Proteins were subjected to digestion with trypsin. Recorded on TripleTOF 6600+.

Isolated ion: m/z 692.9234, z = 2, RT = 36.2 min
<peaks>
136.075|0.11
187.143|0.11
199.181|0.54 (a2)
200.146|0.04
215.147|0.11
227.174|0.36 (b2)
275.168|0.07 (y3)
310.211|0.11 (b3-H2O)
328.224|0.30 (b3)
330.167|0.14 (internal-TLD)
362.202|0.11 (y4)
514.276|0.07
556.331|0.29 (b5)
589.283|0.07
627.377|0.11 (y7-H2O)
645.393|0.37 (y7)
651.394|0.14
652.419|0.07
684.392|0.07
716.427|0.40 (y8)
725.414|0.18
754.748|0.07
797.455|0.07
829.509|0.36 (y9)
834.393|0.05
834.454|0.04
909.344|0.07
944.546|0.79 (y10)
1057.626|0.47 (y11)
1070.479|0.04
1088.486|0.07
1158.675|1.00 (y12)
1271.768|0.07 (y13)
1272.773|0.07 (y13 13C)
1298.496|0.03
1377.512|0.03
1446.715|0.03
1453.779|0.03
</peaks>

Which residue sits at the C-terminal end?
The residue is lysine (K).

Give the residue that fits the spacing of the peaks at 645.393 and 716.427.
Observed difference: 71.034. Matching residue: alanine (A). Residue mass: 71.037.

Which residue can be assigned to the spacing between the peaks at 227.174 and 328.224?
A difference of 101.050 is observed; it matches threonine (T), residue mass 101.048.

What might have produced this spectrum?
IITLDLAGIISGAK - 0.99

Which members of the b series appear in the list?
b2, b3 and b5.

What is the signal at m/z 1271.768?
For m/z 1271.768, the assignment is y13: the last 13 residues (ITLDLAGIISGAK), charge 1+.